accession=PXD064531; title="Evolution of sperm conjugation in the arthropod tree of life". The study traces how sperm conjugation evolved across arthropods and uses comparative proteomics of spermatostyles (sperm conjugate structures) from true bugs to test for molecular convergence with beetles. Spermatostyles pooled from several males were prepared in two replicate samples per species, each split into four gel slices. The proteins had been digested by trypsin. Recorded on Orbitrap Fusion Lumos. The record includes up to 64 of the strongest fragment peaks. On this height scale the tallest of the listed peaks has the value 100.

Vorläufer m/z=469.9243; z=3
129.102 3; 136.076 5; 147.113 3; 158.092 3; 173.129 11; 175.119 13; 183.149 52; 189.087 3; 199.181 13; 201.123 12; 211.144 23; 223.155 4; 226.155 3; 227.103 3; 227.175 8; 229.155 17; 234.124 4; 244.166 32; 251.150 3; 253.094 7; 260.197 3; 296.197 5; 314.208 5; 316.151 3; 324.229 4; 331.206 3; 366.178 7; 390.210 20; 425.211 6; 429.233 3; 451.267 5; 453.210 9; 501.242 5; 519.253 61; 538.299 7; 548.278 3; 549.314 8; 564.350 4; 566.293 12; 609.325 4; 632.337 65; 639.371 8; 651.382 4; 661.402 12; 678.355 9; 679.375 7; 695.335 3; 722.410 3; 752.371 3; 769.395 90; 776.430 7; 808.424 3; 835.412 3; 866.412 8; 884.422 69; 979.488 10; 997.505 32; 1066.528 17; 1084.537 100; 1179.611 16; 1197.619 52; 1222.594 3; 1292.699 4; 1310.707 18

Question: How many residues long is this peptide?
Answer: 12 residues.

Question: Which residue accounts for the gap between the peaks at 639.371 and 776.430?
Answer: A difference of 137.059 is observed; it matches histidine (H), residue mass 137.059.

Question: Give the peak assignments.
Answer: y1 175.119, y3 390.210, y4 519.253, y5 632.337, y6 769.395, y7 884.422, y8 997.505, y9 1084.537, y10 1197.619, y11 1310.707, b2 211.144, b3 324.229, b6 639.371, b7 776.430, y1-NH3 158.092, y4-H2O 501.242, y6-NH3 752.371, y7-H2O 866.412, y8-H2O 979.488, y9-H2O 1066.528, y10-H2O 1179.611, y11-H2O 1292.699, a2 183.149, int LS-CO 173.129, int LL-CO 199.181, int LS 201.123, int HI-CO 223.155, int LL 227.175, int HI 251.150, int DH 253.094, int LLS-H2O 296.197, int LLS 314.208, int SLD 316.151, int LDH 366.178, int LSLD 429.233, int SLDH 453.210

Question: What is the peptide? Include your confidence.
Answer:
1) PLLSLDHIESQR	99%

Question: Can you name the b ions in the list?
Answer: b2, b3, b6 and b7.

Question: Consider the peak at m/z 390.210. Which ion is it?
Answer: m/z 390.210 is due to y3, that is, the last 3 residues (SQR), charge 1+.

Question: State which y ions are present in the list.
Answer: y1, y3, y4, y5, y6, y7, y8, y9, y10 and y11.